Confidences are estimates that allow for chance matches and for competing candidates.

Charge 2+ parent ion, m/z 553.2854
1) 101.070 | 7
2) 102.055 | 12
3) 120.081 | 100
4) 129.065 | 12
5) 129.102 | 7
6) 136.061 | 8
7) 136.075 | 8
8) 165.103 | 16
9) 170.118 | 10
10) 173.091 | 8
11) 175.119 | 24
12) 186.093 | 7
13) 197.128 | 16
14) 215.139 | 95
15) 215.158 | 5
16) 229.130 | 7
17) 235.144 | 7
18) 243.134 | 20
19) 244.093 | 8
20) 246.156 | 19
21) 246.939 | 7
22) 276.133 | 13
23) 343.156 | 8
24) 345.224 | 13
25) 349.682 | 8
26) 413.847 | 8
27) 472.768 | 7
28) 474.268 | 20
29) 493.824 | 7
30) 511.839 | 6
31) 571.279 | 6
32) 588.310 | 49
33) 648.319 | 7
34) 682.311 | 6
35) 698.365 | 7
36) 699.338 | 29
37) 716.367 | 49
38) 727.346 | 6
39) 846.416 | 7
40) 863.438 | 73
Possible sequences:
#1 EIFQNEVAR: almost certain, 99%
PTMs: none; Elemental formula: C48H76N14O16; Protein match: Endoplasmic reticulum resident protein 44 (ERP44, Q9BS26); Species: Homo sapiens; Observed mass: 1104.556 Da; Order not fixed by the main ion series: E1-I2
Interpreted peaks: {"175.119": "y1", "246.156": "y2", "345.224": "y3", "474.268": "y4", "588.310": "y5", "716.367": "y6", "863.438": "y7", "243.134": "b2", "229.130": "y2-NH3", "571.279": "y5-NH3", "698.365": "y6-H2O", "699.338": "y6-NH3", "349.682": "y6-H2O²⁺", "846.416": "y7-NH3", "102.055": "a1", "215.139": "a2", "244.093": "NE internal", "276.133": "FQ internal", "101.070": "Imm-Q", "120.081": "Imm-F"}

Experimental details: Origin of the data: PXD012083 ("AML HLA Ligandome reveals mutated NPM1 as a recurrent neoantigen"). The sample was obtained from Homo sapiens. Sample details: material: peripheral blood mononuclear cells; clinical group: acute myeloid leukemia; extract: HLA-bound peptides (immunoprecipitation). Data were acquired on peptides that had not been treated with a protease. These are HCD spectra.